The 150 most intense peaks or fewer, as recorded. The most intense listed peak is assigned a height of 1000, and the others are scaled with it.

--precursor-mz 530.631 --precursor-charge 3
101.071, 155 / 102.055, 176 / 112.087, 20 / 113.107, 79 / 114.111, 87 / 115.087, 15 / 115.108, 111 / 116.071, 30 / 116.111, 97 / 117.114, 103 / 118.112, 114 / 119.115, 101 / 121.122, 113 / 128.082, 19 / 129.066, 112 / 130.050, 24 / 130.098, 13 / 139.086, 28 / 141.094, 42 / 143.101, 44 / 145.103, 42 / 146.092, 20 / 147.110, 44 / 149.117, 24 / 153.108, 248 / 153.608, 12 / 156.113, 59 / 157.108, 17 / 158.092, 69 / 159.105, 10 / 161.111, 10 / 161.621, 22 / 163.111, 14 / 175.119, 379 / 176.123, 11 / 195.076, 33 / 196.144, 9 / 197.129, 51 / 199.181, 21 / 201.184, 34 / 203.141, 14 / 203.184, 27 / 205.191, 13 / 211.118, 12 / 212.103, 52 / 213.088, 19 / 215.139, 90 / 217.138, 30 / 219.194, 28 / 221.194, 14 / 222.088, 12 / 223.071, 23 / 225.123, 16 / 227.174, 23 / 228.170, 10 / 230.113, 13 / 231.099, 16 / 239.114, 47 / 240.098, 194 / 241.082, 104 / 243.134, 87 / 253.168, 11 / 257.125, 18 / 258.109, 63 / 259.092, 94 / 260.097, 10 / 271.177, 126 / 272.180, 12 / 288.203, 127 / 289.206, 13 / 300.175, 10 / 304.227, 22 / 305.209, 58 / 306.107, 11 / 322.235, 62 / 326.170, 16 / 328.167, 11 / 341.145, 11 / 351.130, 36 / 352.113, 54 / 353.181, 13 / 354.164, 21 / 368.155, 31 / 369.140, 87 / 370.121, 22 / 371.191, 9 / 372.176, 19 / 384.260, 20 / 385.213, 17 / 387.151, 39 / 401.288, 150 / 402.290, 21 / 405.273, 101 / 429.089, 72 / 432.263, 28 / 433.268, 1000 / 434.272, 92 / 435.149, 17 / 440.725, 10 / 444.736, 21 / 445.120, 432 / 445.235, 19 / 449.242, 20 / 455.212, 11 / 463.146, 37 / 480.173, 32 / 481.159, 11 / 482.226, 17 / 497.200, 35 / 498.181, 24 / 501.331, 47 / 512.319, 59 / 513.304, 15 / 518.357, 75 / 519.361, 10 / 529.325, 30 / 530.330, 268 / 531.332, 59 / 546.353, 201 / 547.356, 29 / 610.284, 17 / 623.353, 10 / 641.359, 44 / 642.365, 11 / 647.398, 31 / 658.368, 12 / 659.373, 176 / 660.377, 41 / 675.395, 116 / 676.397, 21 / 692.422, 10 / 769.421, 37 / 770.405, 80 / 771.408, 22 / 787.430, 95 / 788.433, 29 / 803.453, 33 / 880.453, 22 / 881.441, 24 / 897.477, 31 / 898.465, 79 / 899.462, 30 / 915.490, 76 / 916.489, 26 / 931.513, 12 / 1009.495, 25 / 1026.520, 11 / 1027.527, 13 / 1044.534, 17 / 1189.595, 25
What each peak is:
b1: 433.268
y1: 175.119
b2: 546.353
internal EQ-H2O: 240.098
imm E: 102.055
y5: 659.373
imm Q: 101.071
y3: 401.288
y2: 288.203
y2-NH3: 271.177
b3: 675.395
tag reporter: 118.112
tag reporter: 121.122
tag reporter: 115.108
internal EE-H2O: 241.082
tag reporter: 117.114
tag reporter: 119.115
a1: 405.273
tag reporter: 116.111
y6: 787.430
internal EE: 259.092
b1 13C: 434.272
internal LE-CO: 215.139
internal LE: 243.134
tag reporter: 114.111
internal QEE-H2O: 369.140
y6-NH3: 770.405
tag reporter: 113.107
y7-NH3: 898.465
y7: 915.490
a2: 518.357
y1-NH3: 158.092
internal EQ: 258.109
y4-H2O: 512.319
intact tag: 305.209
y5-H2O: 641.359
y5 13C: 660.377
internal QEE: 387.151
y6-H2O: 769.421
b4: 803.453
y7-H2O: 897.477
a3: 647.398
y7-NH3 13C: 899.462
b2 13C: 547.356
y6 13C: 788.433
y7 13C: 916.489
b7: 1189.595
internal IL: 227.174
y6-NH3 13C: 771.408
y3 13C: 402.290
b3 13C: 676.397
internal EEI-H2O: 354.164
internal IL-CO: 199.181
y7-H2O²⁺: 449.242
y3-NH3: 384.260
imm R-NH3: 112.087
internal EEI: 372.176
internal QQ: 257.125
y1-H2O: 157.108
y6-H2O²⁺: 385.213
y8: 1044.534
internal EE-CO: 231.099
internal LE-H2O: 225.123
y4-NH3: 513.304
internal LEQ-H2O: 353.181
y8-H2O 13C: 1027.527
internal EQ-CO: 230.113
y2 13C: 289.206
b5: 931.513
b3-NH3: 658.368
y2-NH3 13C: 272.180
y1 13C: 176.123
y8-H2O: 1026.520
y5-H2O 13C: 642.365
a2 13C: 519.361
internal EE 13C: 260.097
internal LEQ: 371.191
Sequence: [+304.2054]-QLEQQEEILR
Confidence in the match: very strong, 99%
Chemical formula: C61[13C]7H116N19[15N]O23 | Theoretical neutral mass: 1588.8727 Da | Bond coverage: 8 of 9 | Measured neutral mass: 1588.871 Da | Stretches of unproven order: none

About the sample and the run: Organism(s): Rattus rattus. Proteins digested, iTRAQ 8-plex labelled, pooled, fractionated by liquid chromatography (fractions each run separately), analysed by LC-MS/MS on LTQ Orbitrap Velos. Sample conditions: material: INS-1E insulinoma cells; strain: INS-1E. Proteins were subjected to digestion with trypsin. Recorded with HCD fragmentation (instrument: LTQ Orbitrap Velos).